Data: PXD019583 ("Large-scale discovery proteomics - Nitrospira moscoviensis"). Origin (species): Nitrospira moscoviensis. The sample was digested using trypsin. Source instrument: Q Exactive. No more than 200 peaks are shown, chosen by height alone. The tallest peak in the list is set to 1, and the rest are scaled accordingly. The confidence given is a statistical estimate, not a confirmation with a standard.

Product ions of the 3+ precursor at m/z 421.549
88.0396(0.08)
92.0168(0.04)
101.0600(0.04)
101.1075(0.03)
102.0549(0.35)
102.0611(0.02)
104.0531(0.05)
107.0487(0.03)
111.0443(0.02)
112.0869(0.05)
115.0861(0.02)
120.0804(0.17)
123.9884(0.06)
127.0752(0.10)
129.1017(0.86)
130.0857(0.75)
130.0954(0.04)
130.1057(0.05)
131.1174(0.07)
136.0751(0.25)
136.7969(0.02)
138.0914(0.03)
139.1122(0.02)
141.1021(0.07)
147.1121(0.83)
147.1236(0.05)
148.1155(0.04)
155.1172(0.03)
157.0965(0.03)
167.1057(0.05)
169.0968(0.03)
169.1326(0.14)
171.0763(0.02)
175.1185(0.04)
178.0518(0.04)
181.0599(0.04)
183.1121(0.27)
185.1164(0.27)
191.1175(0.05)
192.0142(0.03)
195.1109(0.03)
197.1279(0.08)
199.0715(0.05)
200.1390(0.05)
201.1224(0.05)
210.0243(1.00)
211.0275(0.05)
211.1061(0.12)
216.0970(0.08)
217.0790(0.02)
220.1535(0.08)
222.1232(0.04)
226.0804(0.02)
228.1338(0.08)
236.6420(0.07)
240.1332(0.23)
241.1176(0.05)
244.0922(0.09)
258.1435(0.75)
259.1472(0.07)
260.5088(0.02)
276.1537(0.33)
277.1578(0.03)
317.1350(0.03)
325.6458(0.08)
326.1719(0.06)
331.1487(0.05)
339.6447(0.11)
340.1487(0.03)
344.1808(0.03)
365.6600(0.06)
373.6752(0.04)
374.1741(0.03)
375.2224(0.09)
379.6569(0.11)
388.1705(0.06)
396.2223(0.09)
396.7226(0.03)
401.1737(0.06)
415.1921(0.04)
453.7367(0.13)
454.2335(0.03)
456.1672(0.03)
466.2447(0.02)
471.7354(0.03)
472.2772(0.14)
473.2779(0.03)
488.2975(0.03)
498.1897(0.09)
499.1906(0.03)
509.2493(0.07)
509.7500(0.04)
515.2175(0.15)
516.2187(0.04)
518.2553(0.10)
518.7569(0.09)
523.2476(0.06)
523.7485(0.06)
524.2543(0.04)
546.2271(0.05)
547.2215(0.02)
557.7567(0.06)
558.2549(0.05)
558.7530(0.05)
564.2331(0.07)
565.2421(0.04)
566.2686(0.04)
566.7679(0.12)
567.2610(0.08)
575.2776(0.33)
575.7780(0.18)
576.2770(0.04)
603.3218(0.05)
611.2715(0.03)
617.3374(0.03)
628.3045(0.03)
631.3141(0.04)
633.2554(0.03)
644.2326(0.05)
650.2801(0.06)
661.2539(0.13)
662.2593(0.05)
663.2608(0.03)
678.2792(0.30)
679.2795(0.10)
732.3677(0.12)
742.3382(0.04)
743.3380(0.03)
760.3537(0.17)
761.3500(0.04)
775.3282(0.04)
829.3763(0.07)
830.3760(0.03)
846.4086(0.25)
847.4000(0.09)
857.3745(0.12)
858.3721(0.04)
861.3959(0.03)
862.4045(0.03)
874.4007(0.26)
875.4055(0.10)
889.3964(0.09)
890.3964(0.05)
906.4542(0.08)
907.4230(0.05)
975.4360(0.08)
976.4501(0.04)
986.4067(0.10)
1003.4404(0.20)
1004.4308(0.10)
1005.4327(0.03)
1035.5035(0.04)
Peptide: LNEDRYPVEK
P(correct): 99%
Lower-ranked matches: n/a
Theoretical neutral mass: 1261.6303 Da
Intensity explained: 45%
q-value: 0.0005
Protein's organism: Nitrospira moscoviensis
Observed mass: 1261.625 Da
Stretches of unproven order: none
Fragment matches:
147.1121,y1+
276.1537,y2+
375.2224,y3+
472.2772,y4+
236.6420,y4++
396.2223,y6++
906.4542,y7+
453.7367,y7++
1035.5035,y8+
518.2553,y8++
575.2776,y9++
228.1338,b2+
628.3045,b5+
129.1017,y1-H2O+
130.0857,y1-NH3+
258.1435,y2-H2O+
509.2493,y8-H2O++
566.2686,y9-H2O++
566.7679,y9-NH3++
211.1061,b2-NH3+
611.2715,b5-NH3+
200.1390,a2+
326.1719,int PVE
401.1737,int EDR
515.2175,int NEDR
88.0396,D immonium
101.1075,K immonium
102.0549,E immonium
112.0869,R-NH3 immonium
136.0751,Y immonium
130.1057,y1-H2O+ isotope
148.1155,y1+ isotope
259.1472,y2-H2O+ isotope
277.1578,y2+ isotope
396.7226,y6++ isotope
473.2779,y4+ isotope
509.7500,y8-H2O++ isotope
516.2187,int NEDR isotope
518.7569,y8++ isotope
575.7780,y9++ isotope
576.2770,y9++ 2nd isotope